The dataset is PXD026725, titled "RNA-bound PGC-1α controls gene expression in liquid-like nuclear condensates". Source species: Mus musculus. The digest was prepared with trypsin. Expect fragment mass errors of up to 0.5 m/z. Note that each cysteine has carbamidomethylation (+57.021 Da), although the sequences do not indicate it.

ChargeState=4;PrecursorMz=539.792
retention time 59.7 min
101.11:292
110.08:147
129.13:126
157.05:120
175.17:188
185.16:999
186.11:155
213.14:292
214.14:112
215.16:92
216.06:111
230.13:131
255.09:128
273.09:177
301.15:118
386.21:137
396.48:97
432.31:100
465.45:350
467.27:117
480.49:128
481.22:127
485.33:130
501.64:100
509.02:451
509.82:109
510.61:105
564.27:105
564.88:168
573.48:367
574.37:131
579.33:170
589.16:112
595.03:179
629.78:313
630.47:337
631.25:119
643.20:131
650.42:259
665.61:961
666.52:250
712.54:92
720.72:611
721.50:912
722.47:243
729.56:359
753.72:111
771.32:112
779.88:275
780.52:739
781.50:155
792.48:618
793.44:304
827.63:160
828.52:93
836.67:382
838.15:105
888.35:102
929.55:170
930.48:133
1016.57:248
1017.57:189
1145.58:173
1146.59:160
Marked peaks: 175.17 y1 +R, 432.31 y3 +KE, 579.33 y4 +F, 650.42 y5 +A, 721.50 y6 +A, 792.48 y7 +A, 929.55 y8 +H, 465.45 y8++, 1016.57 y9 +S, 509.02 y9++, 1145.58 y10 +E, 573.48 y10++, 665.61 y12++ +AL, 729.56 y13++ +Q, 779.88 y14++ +T, 836.67 y15++ +L, 213.14 b2 +LV, 485.33 b5 +GSQ, 467.27 b5-H2O, 185.16 a2, 629.78 y11++ or y17+++, 827.63 b8 or y15-H2O++, 110.08 imm H, 722.47 y6 isotope, 793.44 y7 isotope, 1017.57 y9 isotope
Likeliest peptide: LVGSQLTQALESHAAAFKER - 0.99
Modifications: none
Calculated mass: 2155.1386 Da
Bond coverage: 14 of 19
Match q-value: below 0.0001
Protein's organism: Mus musculus
Precursor neutral mass: 2155.139 Da
Stretches of unproven order: L1-V2, G3-Q5, A9-L10, K18-E19